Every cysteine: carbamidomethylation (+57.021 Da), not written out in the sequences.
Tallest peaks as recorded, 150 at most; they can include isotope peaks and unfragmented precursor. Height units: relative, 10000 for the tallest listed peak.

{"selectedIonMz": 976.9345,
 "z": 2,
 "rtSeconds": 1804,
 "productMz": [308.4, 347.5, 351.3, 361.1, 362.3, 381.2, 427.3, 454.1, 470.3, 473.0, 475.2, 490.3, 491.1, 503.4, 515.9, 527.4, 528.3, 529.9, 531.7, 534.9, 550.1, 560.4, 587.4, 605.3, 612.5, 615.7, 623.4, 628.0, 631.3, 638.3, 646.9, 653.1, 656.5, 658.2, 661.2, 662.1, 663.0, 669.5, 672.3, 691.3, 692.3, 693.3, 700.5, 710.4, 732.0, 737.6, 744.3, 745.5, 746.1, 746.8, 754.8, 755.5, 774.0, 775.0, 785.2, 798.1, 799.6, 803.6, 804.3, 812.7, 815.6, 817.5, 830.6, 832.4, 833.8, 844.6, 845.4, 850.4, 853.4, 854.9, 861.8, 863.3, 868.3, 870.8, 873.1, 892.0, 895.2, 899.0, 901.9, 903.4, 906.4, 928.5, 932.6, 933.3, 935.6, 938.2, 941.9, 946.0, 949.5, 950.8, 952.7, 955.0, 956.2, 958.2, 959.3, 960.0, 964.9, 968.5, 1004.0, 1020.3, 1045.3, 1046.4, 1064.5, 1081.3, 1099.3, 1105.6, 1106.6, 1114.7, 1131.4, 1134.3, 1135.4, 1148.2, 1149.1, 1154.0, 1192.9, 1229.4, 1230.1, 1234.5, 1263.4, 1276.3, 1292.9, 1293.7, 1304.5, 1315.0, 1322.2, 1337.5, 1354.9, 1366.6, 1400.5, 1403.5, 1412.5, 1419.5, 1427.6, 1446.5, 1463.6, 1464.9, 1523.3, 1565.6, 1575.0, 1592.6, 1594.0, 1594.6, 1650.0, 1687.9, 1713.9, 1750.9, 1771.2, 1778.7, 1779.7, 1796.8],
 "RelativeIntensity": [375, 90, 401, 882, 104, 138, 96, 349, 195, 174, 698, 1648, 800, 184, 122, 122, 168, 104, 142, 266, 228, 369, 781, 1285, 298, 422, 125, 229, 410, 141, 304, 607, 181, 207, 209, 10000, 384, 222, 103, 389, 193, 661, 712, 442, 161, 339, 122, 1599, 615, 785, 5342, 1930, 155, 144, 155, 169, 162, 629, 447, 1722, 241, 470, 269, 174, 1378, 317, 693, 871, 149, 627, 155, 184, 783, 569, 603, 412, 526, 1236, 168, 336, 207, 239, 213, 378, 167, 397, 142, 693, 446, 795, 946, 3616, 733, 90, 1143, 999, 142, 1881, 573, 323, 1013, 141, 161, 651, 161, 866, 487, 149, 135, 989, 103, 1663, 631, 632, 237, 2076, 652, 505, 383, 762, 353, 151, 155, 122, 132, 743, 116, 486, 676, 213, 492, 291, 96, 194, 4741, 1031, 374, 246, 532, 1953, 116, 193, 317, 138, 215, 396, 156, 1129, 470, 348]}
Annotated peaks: 361.1 y3, 490.3 y4, 605.3 y5, 949.5 y8, 662.1 y11²⁺, 754.8 y13²⁺, 812.7 y14²⁺, 631.3 b6, 1105.6 b10, 1463.6 b13, 1592.6 b14, 1778.7 b16, 362.3 y3+i, 1106.6 b10+i, 1779.7 b16+i
Best hit: TVEDADMELTSRDEGER, firm, 99%
Chemical formula: C76H125N23O35S
Calculated monoisotopic mass: 1951.8429 Da
Precursor mass error: +5.9 ppm
Matched intensity: 34%
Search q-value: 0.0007
Protein's organism: Homo sapiens
Precursor neutral mass: 1951.854 Da

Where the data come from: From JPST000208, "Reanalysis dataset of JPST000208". Organism of origin: Homo sapiens. Sample conditions: material: cultured cells; health: colorectal cancer; mixed cell lines: SW480 (non-metastatic) and SW620 (metastatic). Digestion was done with trypsin. The data come from LTQ Orbitrap Velos. Low-resolution MS/MS; allow 0.5 m/z on fragment masses.